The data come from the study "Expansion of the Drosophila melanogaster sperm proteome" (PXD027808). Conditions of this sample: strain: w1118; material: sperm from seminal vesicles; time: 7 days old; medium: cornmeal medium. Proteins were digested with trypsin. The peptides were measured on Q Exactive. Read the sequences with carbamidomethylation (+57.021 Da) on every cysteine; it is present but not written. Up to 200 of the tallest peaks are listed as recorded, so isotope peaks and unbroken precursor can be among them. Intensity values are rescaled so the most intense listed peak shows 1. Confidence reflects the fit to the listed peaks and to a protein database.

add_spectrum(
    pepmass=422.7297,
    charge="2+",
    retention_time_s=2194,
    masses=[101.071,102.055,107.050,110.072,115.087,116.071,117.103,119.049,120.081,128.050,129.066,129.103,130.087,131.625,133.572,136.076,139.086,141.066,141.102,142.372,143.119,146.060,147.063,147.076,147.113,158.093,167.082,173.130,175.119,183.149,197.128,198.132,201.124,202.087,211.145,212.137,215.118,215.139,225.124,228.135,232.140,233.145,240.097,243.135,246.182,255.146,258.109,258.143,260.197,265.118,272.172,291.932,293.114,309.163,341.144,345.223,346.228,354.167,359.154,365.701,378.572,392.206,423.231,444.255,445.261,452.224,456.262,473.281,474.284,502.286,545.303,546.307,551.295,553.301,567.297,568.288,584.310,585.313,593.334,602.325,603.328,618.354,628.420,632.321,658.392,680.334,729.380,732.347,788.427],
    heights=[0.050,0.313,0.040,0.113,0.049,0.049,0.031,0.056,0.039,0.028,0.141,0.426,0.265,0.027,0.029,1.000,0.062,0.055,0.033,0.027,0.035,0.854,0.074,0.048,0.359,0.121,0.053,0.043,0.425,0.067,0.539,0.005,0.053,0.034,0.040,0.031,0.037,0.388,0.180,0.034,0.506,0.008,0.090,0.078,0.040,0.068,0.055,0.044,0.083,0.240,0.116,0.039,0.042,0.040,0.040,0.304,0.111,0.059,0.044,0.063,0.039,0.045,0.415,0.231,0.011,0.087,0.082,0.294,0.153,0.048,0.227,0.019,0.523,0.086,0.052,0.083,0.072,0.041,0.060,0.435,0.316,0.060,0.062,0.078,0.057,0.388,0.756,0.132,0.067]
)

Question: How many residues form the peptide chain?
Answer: Residues: 7.

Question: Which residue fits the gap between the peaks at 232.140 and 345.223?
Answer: The gap equals 113.083 and corresponds to leucine or isoleucine (L/I), which has a residue mass of 113.084.

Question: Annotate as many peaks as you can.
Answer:
- y1, 175.119
- y2, 232.140
- y3, 345.223
- y4, 473.281
- y5, 602.325
- b2, 243.135
- y1-NH3, 158.093
- y2-NH3, 215.118
- y4-NH3, 456.262
- y5-H2O, 584.310
- b2-H2O, 225.124
- b3-H2O, 354.167
- a1, 102.055
- a2, 215.139
- imm(Q), 101.071
- y2 M+1, 233.145
- y3 M+1, 346.228
- y4 M+1, 474.284
- y5-H2O M+1, 585.313
- y5 M+1, 603.328

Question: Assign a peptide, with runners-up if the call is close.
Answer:
- ELEQIGR, 95%

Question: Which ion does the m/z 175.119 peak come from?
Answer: m/z 175.119 is y1: the last residue (R), charge 1+.

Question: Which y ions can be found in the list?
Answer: y1, y2, y3, y4 and y5.